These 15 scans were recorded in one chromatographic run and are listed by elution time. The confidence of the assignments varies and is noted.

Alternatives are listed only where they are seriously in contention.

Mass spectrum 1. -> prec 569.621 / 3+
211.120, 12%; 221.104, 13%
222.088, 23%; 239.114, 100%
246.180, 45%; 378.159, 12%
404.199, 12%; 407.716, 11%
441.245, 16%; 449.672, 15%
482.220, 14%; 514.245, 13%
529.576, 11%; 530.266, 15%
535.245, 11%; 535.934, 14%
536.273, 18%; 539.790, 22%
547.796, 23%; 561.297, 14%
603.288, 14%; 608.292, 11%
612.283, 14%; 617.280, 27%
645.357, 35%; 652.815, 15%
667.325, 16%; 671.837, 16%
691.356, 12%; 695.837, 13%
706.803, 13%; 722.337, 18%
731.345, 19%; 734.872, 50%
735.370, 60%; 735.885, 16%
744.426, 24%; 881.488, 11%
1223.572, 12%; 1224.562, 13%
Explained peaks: 246.180: y2 +VK | 645.357: y6 | 744.426: y7 +V | 881.488: y8 +H | 441.245: y8 2+ | 691.356: y12 2+ | 734.872: y13 2+ +S | 535.934: y14 3+ +H | 239.114: b2 +TH | 482.220: b8 2+ | 617.280: b11 2+ +VGN | 731.345: b13 2+ +VE | 221.104: b2-H2O | 722.337: b13-H2O 2+ | 211.120: a2 | 536.273: y14 3+ M+1 | 735.370: y13 2+ M+1
Assignment: THSEGEK(+57.02)HVGNVEVK
Confidence in the match: 45%
Competing matches: THSEGE(+57.02)KHVGNVEVK, probability 15%; THSE(+57.02)GEKHVGNVEVK, probability 15%
The peaks do not settle the modification site.
Observed mass: 1705.841 Da

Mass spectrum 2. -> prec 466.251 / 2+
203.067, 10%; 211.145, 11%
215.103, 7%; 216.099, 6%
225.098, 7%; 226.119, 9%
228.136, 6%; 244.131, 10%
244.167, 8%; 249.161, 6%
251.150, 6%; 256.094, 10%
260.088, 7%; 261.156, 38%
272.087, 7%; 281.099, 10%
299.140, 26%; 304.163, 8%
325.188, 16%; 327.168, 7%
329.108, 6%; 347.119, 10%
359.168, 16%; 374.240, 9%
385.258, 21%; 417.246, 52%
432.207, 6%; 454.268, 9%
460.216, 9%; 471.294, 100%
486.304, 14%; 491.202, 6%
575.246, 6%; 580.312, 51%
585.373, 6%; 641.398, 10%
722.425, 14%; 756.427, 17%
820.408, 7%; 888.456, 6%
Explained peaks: 261.156: y2 +NK | 374.240: y3 +L | 471.294: y4 +P | 641.398: y6 +GI | 756.427: y7 +D | 347.119: b4 | 244.131: y2-NH3 | 454.268: y4-NH3 | 272.087: b3-H2O | 329.108: b4-H2O | 260.088: internal SDG | 325.188: internal PLN
Assignment: SSDGIPLNK isolated at M+1
Confidence in the match: 99%
Mods: none
Formula: C39H67N11O15
Monoisotopic mass: 929.4818 Da
Backbone bonds with an ion: 6 of 8
Protein match: LOW QUALITY PROTEIN: protein artichoke-like (LOC113512725, A0A6J1WF46)
Organism: Galleria mellonella
Observed mass: 930.487 Da (M+1 peak)

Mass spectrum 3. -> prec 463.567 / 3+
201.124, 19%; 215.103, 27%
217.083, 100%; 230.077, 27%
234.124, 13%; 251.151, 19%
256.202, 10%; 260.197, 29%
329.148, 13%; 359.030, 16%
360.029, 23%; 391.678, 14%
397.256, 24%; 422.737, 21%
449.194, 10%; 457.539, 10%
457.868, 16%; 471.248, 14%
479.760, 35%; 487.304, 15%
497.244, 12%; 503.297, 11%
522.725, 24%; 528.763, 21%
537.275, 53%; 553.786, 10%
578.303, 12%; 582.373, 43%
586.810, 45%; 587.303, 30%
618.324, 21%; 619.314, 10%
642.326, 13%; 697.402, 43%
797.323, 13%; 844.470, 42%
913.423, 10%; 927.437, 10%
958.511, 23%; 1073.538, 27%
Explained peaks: 260.197: y2 +LK | 397.256: y3 +H | 582.373: y4 +K(+57.02) | 697.402: y5 +D | 844.470: y6 +F | 422.737: y6 2+ | 958.511: y7 +N | 479.760: y7 2+ | 1073.538: y8 +D | 537.275: y8 2+ | 586.810: y9 2+ +V | 217.083: b2 +SE | 471.248: y7-NH3 2+ | 528.763: y8-NH3 2+ | 642.326: y10-H2O 2+ | 215.103: internal VD | 230.077: internal DN | 251.151: internal HL | 329.148: internal VDN
Assignment: SEVDNFDK(+57.02)HLK
Confidence in the match: 75%
Observed mass: 1387.679 Da

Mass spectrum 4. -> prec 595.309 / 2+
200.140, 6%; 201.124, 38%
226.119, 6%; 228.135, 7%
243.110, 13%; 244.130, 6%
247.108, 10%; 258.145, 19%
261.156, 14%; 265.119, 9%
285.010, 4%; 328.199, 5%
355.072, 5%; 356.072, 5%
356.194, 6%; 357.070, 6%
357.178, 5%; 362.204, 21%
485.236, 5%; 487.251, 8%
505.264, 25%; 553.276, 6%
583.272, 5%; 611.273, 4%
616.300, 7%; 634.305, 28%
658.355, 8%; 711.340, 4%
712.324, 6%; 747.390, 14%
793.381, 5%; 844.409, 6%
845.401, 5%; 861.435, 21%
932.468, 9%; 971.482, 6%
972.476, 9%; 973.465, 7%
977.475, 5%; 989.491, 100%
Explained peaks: 261.156: y2 +NK | 362.204: y3 +T | 505.264: y4 +E(+14.02) | 634.305: y5 +E | 747.390: y6 +L | 861.435: y7 +N | 932.468: y8 +A | 989.491: y9 +G | 201.124: b2 +TV | 258.145: b3 +G | 244.130: y2-NH3 | 487.251: y4-H2O | 616.300: y5-H2O | 844.409: y7-NH3 | 971.482: y9-H2O | 200.140: internal NL-CO | 228.135: internal NL | 243.110: internal GAN | 356.194: internal GANL | 357.178: internal NLE
Assignment: TVGANLEE(+14.02)TNK
Confidence in the match: 90%
Mods: methylation on E8
Formula: C49H84N14O20
Monoisotopic mass: 1188.5986 Da
Backbone bonds with an ion: 8 of 10
Observed mass: 1188.603 Da

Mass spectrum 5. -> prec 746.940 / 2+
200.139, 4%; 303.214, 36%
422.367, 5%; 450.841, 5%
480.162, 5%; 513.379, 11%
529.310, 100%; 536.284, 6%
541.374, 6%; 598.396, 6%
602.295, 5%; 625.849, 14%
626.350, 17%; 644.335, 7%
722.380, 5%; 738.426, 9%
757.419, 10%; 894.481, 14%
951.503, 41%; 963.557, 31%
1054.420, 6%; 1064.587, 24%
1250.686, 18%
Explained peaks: 303.214: y2 +KR | 529.310: y4 +PE | 644.335: y5 +D | 757.419: y6 +L | 894.481: y7 +H | 951.503: y8 +G | 1064.587: y9 +I | 1250.686: y11 +SV | 625.849: y11 2+ | 541.374: b5 | 598.396: b6 +G | 963.557: b9 +HLD | 513.379: a5 | 626.350: y11 2+ M+1
Assignment: KLSVIGHLDPEKR isolated at M+1
Confidence in the match: 99%
Mods: none
Formula: C66H114N20O19
Monoisotopic mass: 1490.8569 Da
Backbone bonds with an ion: 8 of 12
Observed mass: 1491.865 Da (M+1 peak)

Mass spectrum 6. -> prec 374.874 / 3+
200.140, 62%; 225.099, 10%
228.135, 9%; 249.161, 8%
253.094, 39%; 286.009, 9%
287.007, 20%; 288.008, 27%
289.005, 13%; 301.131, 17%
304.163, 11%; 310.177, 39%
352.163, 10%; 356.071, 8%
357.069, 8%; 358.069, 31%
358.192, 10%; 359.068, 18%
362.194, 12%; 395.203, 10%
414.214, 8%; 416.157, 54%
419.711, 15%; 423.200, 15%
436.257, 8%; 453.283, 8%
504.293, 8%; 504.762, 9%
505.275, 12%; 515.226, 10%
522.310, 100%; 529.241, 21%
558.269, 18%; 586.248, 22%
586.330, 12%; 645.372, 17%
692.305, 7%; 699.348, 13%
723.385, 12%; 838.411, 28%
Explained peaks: 310.177: y2 +YK | 586.330: y4 +YI | 723.385: y5 +H | 362.194: y5 2+ | 838.411: y6 +D | 419.711: y6 2+ | 504.762: y8 2+ +AV | 699.348: b6
Assignment: IAVDHYIYK isolated at M+1
Confidence in the match: 99%
Mods: none
Formula: C54H80N12O14
Monoisotopic mass: 1120.5917 Da
Backbone bonds with an ion: 6 of 8
Protein match: Apolipoprotein B-100-like (LOC128200724, A0ABM3MIR2)
Organism: Galleria mellonella
Observed mass: 1121.600 Da (M+1 peak)

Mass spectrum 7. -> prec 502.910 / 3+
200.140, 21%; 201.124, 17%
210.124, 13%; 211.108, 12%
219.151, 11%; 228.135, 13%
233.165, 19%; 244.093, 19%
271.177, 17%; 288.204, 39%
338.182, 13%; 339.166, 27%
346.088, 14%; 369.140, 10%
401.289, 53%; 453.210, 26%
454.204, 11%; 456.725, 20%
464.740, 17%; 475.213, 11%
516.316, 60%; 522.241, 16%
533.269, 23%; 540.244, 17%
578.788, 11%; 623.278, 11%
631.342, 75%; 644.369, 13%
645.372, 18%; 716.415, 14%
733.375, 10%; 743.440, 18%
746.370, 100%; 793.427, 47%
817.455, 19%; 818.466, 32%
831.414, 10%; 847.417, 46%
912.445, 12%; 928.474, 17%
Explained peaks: 288.204: y2 +LR | 401.289: y3 +L | 516.316: y4 +D | 631.342: y5 +D | 746.370: y6 +D | 847.417: y7 +T | 228.135: b2 +QV | 271.177: y2-NH3 | 210.124: b2-H2O | 211.108: b2-NH3 | 338.182: b3-H2O | 339.166: b3-NH3 | 453.210: b4-H2O | 540.244: b5-H2O | 200.140: a2 | 244.093: internal QD | 346.088: internal DDD
Assignment: QVQDSTTDDDLLR isolated at M+1
Confidence in the match: 99%
Mods: none
Formula: C60H100N18O27
Monoisotopic mass: 1504.7005 Da
Backbone bonds with an ion: 7 of 12
Protein match: Endoribonuclease CG2145-like (LOC113518102, A0A6J1WSG1)
Organism: Galleria mellonella
Observed mass: 1505.708 Da (M+1 peak)

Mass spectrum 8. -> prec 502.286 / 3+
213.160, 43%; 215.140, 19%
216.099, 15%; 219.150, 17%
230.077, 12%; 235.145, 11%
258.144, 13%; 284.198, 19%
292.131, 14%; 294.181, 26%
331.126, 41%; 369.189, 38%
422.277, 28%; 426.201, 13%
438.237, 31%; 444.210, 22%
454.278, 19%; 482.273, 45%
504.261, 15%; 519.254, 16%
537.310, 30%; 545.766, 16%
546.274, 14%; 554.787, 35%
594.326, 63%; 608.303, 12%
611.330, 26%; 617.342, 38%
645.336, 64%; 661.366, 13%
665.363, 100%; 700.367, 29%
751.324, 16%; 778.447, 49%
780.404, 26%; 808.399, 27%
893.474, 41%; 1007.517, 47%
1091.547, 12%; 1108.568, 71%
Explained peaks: 294.181: y2 +FK | 422.277: y3 +K | 537.310: y4 +D | 594.326: y5 +G | 665.363: y6 +A | 778.447: y7 +L | 893.474: y8 +D | 1007.517: y9 +N | 504.261: y9 2+ | 1108.568: y10 +T | 554.787: y10 2+ | 611.330: y11 2+ +L | 284.198: b3 +AIV | 438.237: y8-H2O 2+ | 1091.547: y10-NH3 | 546.274: y10-NH3 2+ | 213.160: internal IV | 215.140: internal LT | 216.099: internal TN | 230.077: internal ND | 331.126: internal TND | 444.210: internal LTND
Assignment: AIVLTNDLAGDKFK
Confidence in the match: 99%
Mods: none
Formula: C68H113N17O21
Monoisotopic mass: 1503.8297 Da
Backbone bonds with an ion: 10 of 13
Protein match: Apolipophorin isoform X1 (LOC113521068, A0A6J1X726)
Organism: Galleria mellonella
Observed mass: 1503.836 Da

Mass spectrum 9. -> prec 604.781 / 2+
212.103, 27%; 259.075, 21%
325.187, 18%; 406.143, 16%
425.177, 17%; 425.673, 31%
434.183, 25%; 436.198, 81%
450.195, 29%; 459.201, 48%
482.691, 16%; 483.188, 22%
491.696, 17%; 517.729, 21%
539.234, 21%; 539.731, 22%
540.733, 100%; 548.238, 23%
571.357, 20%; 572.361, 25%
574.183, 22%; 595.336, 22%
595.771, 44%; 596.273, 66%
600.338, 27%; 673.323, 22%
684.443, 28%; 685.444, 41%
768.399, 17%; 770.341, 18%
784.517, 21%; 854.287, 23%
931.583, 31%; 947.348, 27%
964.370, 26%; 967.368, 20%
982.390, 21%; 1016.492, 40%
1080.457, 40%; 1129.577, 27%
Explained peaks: 982.390: y7 | 491.696: y7 2+ | 548.238: y8 2+ +L | 770.341: b6 | 964.370: y7-H2O | 482.691: y7-H2O 2+ | 483.188: y7-NH3 2+ | 539.234: y8-H2O 2+ | 539.731: y8-NH3 2+ | 595.771: precursor-H2O 2+ | 596.273: precursor-NH3 2+
Assignment: ILDYINEYK and a calcium ion in place of two protons (+37.947 Da), position not fixed by the fragments
Confidence in the match: 25%
Observed mass: 1207.547 Da

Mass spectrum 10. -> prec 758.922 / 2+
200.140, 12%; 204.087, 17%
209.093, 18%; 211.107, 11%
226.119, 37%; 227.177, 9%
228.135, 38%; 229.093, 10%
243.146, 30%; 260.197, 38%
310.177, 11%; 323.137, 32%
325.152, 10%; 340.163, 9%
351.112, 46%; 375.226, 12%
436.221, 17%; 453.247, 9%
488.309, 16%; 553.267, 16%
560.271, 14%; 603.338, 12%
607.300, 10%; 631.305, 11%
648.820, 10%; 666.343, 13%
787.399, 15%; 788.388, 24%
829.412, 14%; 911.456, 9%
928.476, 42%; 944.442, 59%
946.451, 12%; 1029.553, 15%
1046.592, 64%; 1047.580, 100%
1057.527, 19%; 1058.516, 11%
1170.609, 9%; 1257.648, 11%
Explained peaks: 260.197: y2 +IK | 375.226: y3 +D | 488.309: y4 +I | 603.338: y5 +N(+0.98) | 1047.580: y9 | 228.135: b2 +LN | 1029.553: b9 | 1257.648: b11 +ID | 211.107: b2-NH3 | 325.152: b3-NH3 | 453.247: b4-NH3 | 200.140: a2 | 560.271: internal PFTVN(+0.98)
Assignment: LNNKPFTVN(+0.98)IDIK
Confidence in the match: 98%
Mods: deamidation on N9
Formula: C69H113N17O21
Monoisotopic mass: 1515.8297 Da
Backbone bonds with an ion: 6 of 12
Protein match: Arylphorin (LOC113516268, Q24995)
Organism: Galleria mellonella
Observed mass: 1515.829 Da

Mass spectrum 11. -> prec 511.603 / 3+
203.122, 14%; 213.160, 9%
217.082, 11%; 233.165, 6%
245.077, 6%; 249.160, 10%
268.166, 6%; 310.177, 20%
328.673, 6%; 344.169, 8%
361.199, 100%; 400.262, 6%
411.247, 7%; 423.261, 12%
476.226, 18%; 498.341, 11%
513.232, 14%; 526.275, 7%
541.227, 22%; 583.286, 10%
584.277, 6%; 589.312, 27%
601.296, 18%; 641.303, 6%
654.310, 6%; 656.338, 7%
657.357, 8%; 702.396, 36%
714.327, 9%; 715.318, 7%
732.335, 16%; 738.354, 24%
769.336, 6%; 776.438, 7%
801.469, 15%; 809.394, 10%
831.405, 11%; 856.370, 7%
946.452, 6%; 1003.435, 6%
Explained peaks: 361.199: y2 +WR | 476.226: y3 +D | 589.312: y4 +I | 702.396: y5 +I | 801.469: y6 +V | 601.296: b5 | 732.335: b6 +M | 831.405: b7 +V | 344.169: y2-NH3 | 268.166: b2-NH3 | 583.286: b5-H2O | 714.327: b6-H2O | 213.160: internal VI
Assignment: VK(+57.02)DNSMVIIDWR
Confidence in the match: 35%
Competing matches: (+57.02)-VKDNSMVIIDWR, probability 30%; VKD(+57.02)NSMVIIDWR, probability 5%
The peaks do not settle the modification site.
Observed mass: 1531.787 Da

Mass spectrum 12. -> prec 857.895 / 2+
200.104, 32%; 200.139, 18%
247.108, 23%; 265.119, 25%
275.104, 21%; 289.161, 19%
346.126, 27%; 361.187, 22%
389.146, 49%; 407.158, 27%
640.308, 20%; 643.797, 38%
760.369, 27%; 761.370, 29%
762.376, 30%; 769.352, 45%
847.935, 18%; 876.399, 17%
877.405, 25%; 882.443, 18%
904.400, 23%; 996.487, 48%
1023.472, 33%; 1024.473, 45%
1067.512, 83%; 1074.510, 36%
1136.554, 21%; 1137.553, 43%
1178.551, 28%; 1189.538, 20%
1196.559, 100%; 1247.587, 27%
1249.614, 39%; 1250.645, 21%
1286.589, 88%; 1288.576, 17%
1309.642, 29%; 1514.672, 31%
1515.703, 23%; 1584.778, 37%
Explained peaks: 361.187: y3 +EGR | 904.400: y8 | 1074.510: y10 +GL | 1189.538: y11 +D | 1286.589: y12 +P | 643.797: y12 2+ | 1514.672: y14 +PM | 200.104: b2 +AQ
Assignment: AQPMPDGLAEDIDEGR isolated at M+1
Confidence in the match: 90%
Mods: none
Formula: C70H112N20O28S
Monoisotopic mass: 1712.7676 Da
Backbone bonds with an ion: 6 of 15
Observed mass: 1713.775 Da (M+1 peak)

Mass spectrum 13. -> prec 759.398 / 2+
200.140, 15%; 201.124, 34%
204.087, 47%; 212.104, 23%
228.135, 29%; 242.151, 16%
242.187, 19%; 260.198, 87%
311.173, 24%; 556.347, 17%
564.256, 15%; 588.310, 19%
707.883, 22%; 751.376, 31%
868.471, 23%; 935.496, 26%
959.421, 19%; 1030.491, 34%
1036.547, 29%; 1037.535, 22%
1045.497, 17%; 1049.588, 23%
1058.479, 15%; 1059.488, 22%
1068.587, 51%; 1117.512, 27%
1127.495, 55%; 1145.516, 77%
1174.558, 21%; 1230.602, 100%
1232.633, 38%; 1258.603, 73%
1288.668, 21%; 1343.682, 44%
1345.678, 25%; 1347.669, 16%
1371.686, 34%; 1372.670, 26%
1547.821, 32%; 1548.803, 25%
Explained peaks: 260.198: y2 +LK | 868.471: y8 | 1068.587: y10 +SI | 1288.668: y12 +GY | 959.421: b10 | 1058.479: b11 +V | 1145.516: b12 +S | 1258.603: b13 +I | 1371.686: b14 +L | 242.187: y2-H2O | 212.104: b3-H2O | 1127.495: b12-H2O | 1030.491: a11 | 1117.512: a12 | 1230.602: a13 | 1343.682: a14
Assignment: AGTGYSIEASVSILK with a sodium ion in place of a proton (+21.982 Da) (unlocalised)
Confidence in the match: 90%
Protein match: Apolipophorin isoform X1 (LOC113521068, A0A6J1X726)
Organism: Galleria mellonella
Observed mass: 1516.781 Da

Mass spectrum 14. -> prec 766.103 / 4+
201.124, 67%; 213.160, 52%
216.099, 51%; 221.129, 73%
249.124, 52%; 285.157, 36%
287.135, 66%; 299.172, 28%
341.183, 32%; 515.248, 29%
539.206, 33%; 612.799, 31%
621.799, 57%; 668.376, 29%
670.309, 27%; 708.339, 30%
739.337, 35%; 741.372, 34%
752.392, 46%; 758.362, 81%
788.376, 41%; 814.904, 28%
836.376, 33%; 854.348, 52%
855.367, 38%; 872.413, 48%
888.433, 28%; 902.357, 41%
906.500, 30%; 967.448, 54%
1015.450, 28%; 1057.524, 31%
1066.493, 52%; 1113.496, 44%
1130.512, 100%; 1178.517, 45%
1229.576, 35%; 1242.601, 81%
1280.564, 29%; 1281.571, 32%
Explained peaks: 902.357: y7 | 1015.450: y8 +L | 1178.517: y9 +Y | 1113.496: y18 2+ | 213.160: b2 +LV | 836.376: b7
Assignment: LVTFMDEYD(+57.02)VDITNAVYLDHDEMQK
Confidence in the match: 15%
Competing matches: LVTFMDEYDVD(+57.02)ITNAVYLDHDEMQK, probability 15%
The peaks do not settle the modification site.
Observed mass: 3060.383 Da

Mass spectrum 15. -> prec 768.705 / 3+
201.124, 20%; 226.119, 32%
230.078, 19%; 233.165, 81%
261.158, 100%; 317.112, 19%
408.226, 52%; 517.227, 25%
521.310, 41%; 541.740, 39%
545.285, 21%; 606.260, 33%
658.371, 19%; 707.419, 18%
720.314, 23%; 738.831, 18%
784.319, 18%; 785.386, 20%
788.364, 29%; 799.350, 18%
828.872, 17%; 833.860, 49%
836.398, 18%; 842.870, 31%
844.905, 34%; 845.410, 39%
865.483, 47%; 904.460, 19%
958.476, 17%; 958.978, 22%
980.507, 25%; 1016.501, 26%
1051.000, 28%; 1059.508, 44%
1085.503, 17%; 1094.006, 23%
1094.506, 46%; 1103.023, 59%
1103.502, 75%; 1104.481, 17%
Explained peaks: 261.158: y2 +NK | 408.226: y3 +F | 521.310: y4 +L | 707.419: y6 +SV | 865.483: y8 +SA | 980.507: y9 +D | 738.831: y13 2+ | 788.364: y14 2+ +V | 844.905: y15 2+ +L | 958.476: y17 2+ +NL | 1059.508: y19 2+ +SD | 1103.023: y20 2+ +S | 836.398: y15-NH3 2+ | 1051.000: y19-NH3 2+ | 1094.006: y20-H2O 2+ | 1094.506: y20-NH3 2+ | 201.124: internal VT | 230.078: internal DN | 317.112: internal SDN | 845.410: y15 2+ M+1 | 958.978: y17 2+ M+1
Assignment: VSSDNLLVTDEIDSASVLFNK + a calcium ion in place of two protons (+37.947 Da) (site open)
Confidence in the match: 90%
Observed mass: 2303.093 Da

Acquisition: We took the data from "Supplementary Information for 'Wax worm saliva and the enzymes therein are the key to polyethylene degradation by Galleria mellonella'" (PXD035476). Organism of origin: Galleria mellonella. Digestion enzyme: trypsin. Spectra were acquired on Q Exactive HF.